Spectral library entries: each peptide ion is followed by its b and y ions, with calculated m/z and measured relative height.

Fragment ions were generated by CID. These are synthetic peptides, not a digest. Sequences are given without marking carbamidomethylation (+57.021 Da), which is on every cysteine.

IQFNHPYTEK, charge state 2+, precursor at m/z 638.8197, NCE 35
242.150 [0.261] = b2
276.155 [0.068] = y2
377.203 [0.216] = y3
387.693 [0.034] = y6^2
389.218 [0.057] = b3
444.714 [0.045] = y7^2
450.722 [0.045] = b7^2
501.246 [0.023] = b8^2
503.261 [0.068] = b4
518.248 [0.364] = y8^2
540.266 [0.114] = y4
565.767 [0.182] = b9^2
582.278 [0.205] = y9^2
737.373 [0.045] = b6
774.378 [0.193] = y6
888.421 [0.261] = y7
900.436 [0.102] = b7
1001.484 [0.057] = b8
1035.489 [1.000] = y8
1130.526 [0.159] = b9
1163.548 [0.011] = y9

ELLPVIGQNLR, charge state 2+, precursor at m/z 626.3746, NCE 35
243.134 [0.140] = b2
356.218 [0.130] = b3
402.246 [0.030] = y3
448.769 [1.000] = y8^2
505.311 [0.260] = y9^2
530.305 [0.030] = y4
552.339 [0.050] = b5
587.326 [0.370] = y5
665.423 [0.110] = b6
700.410 [0.260] = y6
722.445 [0.030] = b7
799.478 [0.030] = y7
850.503 [0.010] = b8
896.531 [0.980] = y8
1009.615 [0.050] = y9

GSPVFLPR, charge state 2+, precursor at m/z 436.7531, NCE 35
175.119 [0.020] = y1
242.114 [0.030] = b3
272.172 [0.110] = y2
341.182 [0.150] = b4
364.726 [1.000] = y6^2
385.256 [0.200] = y3
408.242 [0.900] = y7^2
488.250 [0.130] = b5
532.324 [0.360] = y4
601.334 [0.070] = b6
631.393 [0.040] = y5
698.387 [0.010] = b7
728.445 [0.020] = y6

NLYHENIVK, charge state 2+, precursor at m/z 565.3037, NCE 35
228.134 [0.160] = b2
246.181 [0.080] = y2
301.679 [0.040] = y5^2
359.265 [0.013] = y3
370.208 [0.067] = y6^2
391.198 [0.307] = b3
442.717 [0.040] = b7^2
451.740 [0.640] = y7^2
473.308 [0.120] = y4
508.282 [0.227] = y8^2
528.257 [0.120] = b4
602.351 [0.280] = y5
657.299 [0.120] = b5
739.410 [0.947] = y6
771.342 [0.053] = b6
884.426 [0.293] = b7
902.473 [1.000] = y7
983.495 [0.320] = b8